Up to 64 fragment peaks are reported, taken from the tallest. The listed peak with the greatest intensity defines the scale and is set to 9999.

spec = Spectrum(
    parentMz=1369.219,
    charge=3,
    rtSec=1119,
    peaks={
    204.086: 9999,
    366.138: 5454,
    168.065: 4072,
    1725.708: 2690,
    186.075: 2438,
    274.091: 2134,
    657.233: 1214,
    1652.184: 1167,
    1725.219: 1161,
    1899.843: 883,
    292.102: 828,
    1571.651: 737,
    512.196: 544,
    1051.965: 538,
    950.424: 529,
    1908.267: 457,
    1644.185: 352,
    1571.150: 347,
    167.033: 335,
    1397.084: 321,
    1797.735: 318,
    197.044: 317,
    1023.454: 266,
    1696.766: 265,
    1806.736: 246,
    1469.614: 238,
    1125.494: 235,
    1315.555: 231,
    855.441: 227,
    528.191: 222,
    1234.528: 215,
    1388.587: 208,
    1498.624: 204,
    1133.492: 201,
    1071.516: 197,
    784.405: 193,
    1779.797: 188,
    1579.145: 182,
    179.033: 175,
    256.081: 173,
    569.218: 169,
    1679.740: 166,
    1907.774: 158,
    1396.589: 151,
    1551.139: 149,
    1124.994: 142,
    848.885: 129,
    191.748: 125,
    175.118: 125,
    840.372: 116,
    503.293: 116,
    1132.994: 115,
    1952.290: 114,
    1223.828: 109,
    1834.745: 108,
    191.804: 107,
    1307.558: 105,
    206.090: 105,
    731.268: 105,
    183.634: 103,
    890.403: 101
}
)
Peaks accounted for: 175.118 is y1 +R, 855.441 is y8, 1071.516 is y10 +SE, 168.065 is oxonium HexNAc-2H2O, 186.075 is oxonium HexNAc-H2O, 204.086 is oxonium HexNAc, 274.091 is oxonium NeuAc-H2O, 292.102 is oxonium NeuAc, 366.138 is oxonium HexHexNAc, 512.196 is oxonium HexHexNAcFuc, 528.191 is oxonium Hex2HexNAc, 657.233 is oxonium HexHexNAcNeuAc, 848.885 is Y0²⁺, 950.424 is Y1²⁺, 1023.454 is Y1+Fuc²⁺, 1051.965 is Y2²⁺, 1124.994 is Y2+Fuc²⁺, 1132.994 is Y3²⁺, 1696.766 is Y0, 1899.843 is Y1, 1125.494 is Y2+Fuc²⁺+i, 1133.492 is Y3²⁺+i
Peptide: GYYNQSEGGSHTIQR with an N-glycan of about 2409 Da, composition not settled - 0.90

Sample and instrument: Enzymatic digestion was performed using trypsin. Fragmentation technique: HCD.